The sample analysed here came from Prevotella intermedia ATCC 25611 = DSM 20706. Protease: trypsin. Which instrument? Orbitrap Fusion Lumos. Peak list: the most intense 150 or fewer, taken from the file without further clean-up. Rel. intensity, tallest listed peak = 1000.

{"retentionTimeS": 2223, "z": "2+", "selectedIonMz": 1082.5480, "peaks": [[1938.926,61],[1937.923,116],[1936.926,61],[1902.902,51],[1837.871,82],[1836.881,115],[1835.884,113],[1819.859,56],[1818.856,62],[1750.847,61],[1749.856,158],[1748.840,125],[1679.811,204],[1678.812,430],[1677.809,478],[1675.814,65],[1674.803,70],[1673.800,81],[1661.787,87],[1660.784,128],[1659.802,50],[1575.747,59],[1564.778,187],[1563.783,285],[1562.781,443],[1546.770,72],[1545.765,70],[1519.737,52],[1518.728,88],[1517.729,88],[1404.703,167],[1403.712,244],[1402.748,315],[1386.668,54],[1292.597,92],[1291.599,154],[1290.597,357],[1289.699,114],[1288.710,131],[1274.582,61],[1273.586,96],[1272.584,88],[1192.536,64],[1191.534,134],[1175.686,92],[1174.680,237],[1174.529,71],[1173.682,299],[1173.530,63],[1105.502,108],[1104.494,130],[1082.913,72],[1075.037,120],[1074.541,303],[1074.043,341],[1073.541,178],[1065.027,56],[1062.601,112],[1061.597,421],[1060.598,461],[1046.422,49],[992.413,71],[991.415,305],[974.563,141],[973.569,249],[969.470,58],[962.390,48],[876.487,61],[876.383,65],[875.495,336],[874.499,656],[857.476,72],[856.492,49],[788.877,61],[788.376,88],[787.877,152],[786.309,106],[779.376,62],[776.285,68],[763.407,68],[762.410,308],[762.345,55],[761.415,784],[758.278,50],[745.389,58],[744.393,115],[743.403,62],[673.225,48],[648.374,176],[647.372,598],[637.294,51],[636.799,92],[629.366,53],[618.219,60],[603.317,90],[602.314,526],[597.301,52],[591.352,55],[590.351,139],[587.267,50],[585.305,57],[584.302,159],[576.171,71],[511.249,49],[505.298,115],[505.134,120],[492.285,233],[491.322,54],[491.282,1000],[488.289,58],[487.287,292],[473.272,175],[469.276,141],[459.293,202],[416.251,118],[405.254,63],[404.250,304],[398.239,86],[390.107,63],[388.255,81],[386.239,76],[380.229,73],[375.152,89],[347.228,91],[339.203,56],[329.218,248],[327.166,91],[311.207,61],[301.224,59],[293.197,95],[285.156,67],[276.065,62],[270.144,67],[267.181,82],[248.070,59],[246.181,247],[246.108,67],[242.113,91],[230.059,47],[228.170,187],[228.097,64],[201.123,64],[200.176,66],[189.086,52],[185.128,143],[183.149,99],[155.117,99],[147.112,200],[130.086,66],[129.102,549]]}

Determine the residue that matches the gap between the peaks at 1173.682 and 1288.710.
gap=115.028; residue=aspartate (D); residue mass=115.027

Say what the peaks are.
y1+ +K: 147.112
y2+ +V: 246.181
y3+ +T: 347.228
y4+ +G: 404.250
y5+ +S: 491.282
y6+ +V: 590.351
y7+ +G: 647.372
y8+ +N: 761.415
y9+ +I: 874.499
y10+ +V: 973.569
y11+ +S: 1060.598
y12+ +L: 1173.682
y13+ +D: 1288.710
y14+ +N: 1402.748
y15+ +C(+57.02): 1562.781
y16+ +N(+0.98): 1677.809
y17+ +A: 1748.840
y18+ +S: 1835.884
y19+ +T: 1936.926
b2+ +KV: 228.170
b3+ +T: 329.218
b4+ +S: 416.251
b5+ +A: 487.287
b6+ +N(+0.98): 602.314
b7+ +C(+57.02): 762.345
b8+ +N: 876.383
b9+ +D: 991.415
b10+ +L: 1104.494
b11+ +S: 1191.534
b12+ +V: 1290.597
b14+ +IN: 1517.729
b15++ +G: 787.877
b16+ +V: 1673.800
y1-H2O+: 129.102
y1-NH3+: 130.086
y4-H2O+: 386.239
y5-H2O+: 473.272
y7-H2O+: 629.366
y8-H2O+: 743.403
y8-NH3+: 744.393
y9-H2O+: 856.492
y9-NH3+: 857.476
y15-NH3+: 1545.765
y16-H2O+: 1659.802
y16-NH3+: 1660.784
y18-NH3+: 1818.856
b3-H2O+: 311.207
b4-H2O+: 398.239
b5-H2O+: 469.276
b6-H2O+: 584.302
b11-H2O++: 587.267
b12-H2O+: 1272.584
b12-H2O++: 636.799
b13-NH3+: 1386.668
a2+: 200.176
a3+: 301.224
a4+: 388.255
a5+: 459.293
precursor-H2O++: 1073.541
precursor-NH3++: 1074.043
int(TS): 189.086
int(VT): 201.123
int(SGT-H2O): 228.097
int(SGT): 246.108
int(N(+0.98)C(+57.02)-CO): 248.070
int(N(+0.98)C(+57.02)): 276.065
int(ING): 285.156
int(TSAN(+0.98)): 375.152
int(N(+0.98)C(+57.02)N): 390.107
int(N(+0.98)C(+57.02)ND): 505.134
y4+ isotope: 405.254
b5+ isotope: 488.289
y5+ isotope: 492.285
b6-H2O+ isotope: 585.305
y6+ isotope: 591.352
b6+ isotope: 603.317
b12-H2O++ isotope: 637.294
y7+ isotope: 648.374
b15++ isotope: 788.376
b15++ 2nd isotope: 788.877
y9+ isotope: 875.495
b9+ isotope: 992.413
y11+ isotope: 1061.597
y11+ 2nd isotope: 1062.601
precursor-NH3++ isotope: 1074.541
precursor-NH3++ 2nd isotope: 1075.037
b10+ isotope: 1105.502
y12+ isotope: 1174.680
y12+ 2nd isotope: 1175.686
b11+ isotope: 1192.536
b12-H2O+ isotope: 1273.586
b12-H2O+ 2nd isotope: 1274.582
b12+ isotope: 1291.599
b12+ 2nd isotope: 1292.597
b14+ isotope: 1518.728
b14+ 2nd isotope: 1519.737
y15-NH3+ isotope: 1546.770
y15+ isotope: 1563.783
y15+ 2nd isotope: 1564.778
y16-NH3+ isotope: 1661.787
b16+ isotope: 1674.803
b16+ 2nd isotope: 1675.814
y16+ isotope: 1678.812
y16+ 2nd isotope: 1679.811
y17+ isotope: 1749.856
y17+ 2nd isotope: 1750.847
y18-NH3+ isotope: 1819.859
y18+ isotope: 1836.881
y18+ 2nd isotope: 1837.871
y19+ isotope: 1937.923
y19+ 2nd isotope: 1938.926

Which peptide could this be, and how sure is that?
KVTSAN(+0.98)C(+57.02)NDLSVINGVSGTVK 99%

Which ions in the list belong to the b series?
b2, b3, b4, b5, b6, b7, b8, b9, b10, b11, b12, b14, b15 and b16.

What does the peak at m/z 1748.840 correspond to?
The peak at m/z 1748.840 is y17+: the last 17 residues (ANCNDLSVINGVSGTVK), charge 1+.

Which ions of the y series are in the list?
y1, y2, y3, y4, y5, y6, y7, y8, y9, y10, y11, y12, y13, y14, y15, y16, y17, y18 and y19.

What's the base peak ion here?
Ion: y5+. m/z: 491.282. Corresponds to the last 5 residues (SGTVK), charge 1+.